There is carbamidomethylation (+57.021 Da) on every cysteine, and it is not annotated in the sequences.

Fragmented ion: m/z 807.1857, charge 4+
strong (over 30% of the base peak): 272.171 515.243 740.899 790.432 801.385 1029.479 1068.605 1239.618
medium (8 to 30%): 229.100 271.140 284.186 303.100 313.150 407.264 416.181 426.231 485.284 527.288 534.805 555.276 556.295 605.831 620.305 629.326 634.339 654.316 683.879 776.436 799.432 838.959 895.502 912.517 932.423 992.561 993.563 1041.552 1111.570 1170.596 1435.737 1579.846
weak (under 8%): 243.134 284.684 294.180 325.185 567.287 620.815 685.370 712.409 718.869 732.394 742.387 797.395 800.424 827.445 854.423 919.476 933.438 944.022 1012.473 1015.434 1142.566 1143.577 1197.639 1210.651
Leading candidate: KYAHLVDVGQVGVNVPIPVPLPMFSFTGSR as its M+1 isotope, 90%
Chemical formula: C150H234N38O39S
Explained intensity: 64%
Taxon: Homo sapiens
Precursor neutral mass: 3224.714 Da (M+1 peak)
Fragment matches: [(229.100, "internal PM"), (271.140, "internal GVN"), (294.180, "internal PVP"), (407.264, "internal VPIP"), (515.243, "y9²⁺"), (527.288, "b15³⁺"), (556.295, "b10²⁺"), (567.287, "y5"), (605.831, "b11²⁺"), (620.305, "y11²⁺"), (634.339, "b12²⁺"), (654.316, "y6"), (683.879, "b13²⁺"), (712.409, "b6"), (732.394, "b14-NH3²⁺"), (740.899, "b14²⁺"), (790.432, "b15²⁺"), (801.385, "y7"), (827.445, "b7"), (838.959, "b16²⁺"), (895.502, "b17²⁺"), (932.423, "y8"), (944.022, "b18²⁺"), (993.563, "b19²⁺"), (1012.473, "y9-NH3"), (1029.479, "y9"), (1111.570, "b10"), (1142.566, "y10"), (1143.577, "y10 isotope"), (1210.651, "b11"), (1239.618, "y11"), (1435.737, "y13"), (1579.846, "b15")]

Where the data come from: Sample origin: Homo sapiens. Conditions of this sample: material: colon mucosal biopsy (sigmoid colon); clinical group: healthy; treatment: snap frozen; time: 0 min before stabilization; method: label-free nanoLC-MS/MS, Q Exactive Plus, positive HCD. Enzymatic digestion was performed using trypsin. Fragmentation type: HCD.